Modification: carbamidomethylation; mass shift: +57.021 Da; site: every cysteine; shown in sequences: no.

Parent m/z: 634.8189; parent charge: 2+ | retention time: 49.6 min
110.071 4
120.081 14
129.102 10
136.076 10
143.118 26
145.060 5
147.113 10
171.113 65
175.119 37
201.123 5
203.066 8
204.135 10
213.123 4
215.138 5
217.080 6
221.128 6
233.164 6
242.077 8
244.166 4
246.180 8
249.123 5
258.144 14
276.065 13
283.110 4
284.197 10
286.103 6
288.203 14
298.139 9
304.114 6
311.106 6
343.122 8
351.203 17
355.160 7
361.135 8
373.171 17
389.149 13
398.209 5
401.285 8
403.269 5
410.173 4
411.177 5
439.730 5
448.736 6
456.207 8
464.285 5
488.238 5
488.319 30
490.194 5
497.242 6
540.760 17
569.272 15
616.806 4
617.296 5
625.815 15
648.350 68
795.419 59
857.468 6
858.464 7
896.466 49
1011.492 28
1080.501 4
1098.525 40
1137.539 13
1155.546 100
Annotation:
| m/z | ion |
|---|---|
| 120.081 | imm. F |
| 143.118 | a2 |
| 145.060 | GS internal |
| 171.113 | b2 |
| 175.119 | y1 |
| 201.123 | SL internal |
| 203.066 | SD internal |
| 217.080 | DT internal |
| 221.128 | TF-CO internal |
| 249.123 | TF internal |
| 258.144 | b3 |
| 286.103 | SDT-H2O internal |
| 288.203 | y2 |
| 304.114 | SDT internal |
| 355.160 | b4-H2O |
| 361.135 | GSDT internal |
| 373.171 | b4 |
| 398.209 | y6++ |
| 401.285 | y3 |
| 439.730 | y7-H2O++ |
| 448.736 | y7++ |
| 456.207 | b5-H2O |
| 488.319 | y4 |
| 497.242 | y8-H2O++ |
| 540.760 | y9-H2O++ |
| 569.272 | y10-H2O++ |
| 625.815 | parent-H2O++ |
| 648.350 | y5 |
| 795.419 | y6 |
| 896.466 | y7 |
| 1011.492 | y8 |
| 1098.525 | y9 |
| 1137.539 | y10-H2O |
| 1155.546 | y10 |
Sequence: LGSDTFCSLIR (tentative, 50%); else IGSDTFCSLIR (tentative, 50%)
The I/L forms fit the peaks equally well.

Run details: Sample source (organism): Psylliodes chrysocephalus. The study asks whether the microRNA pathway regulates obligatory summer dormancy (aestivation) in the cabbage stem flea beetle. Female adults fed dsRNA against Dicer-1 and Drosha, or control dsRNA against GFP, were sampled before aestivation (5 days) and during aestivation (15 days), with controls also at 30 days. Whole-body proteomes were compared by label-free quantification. The peptides come from proteins digested with trypsin. The instrument in this experiment was Q Exactive; ions were fragmented by HCD.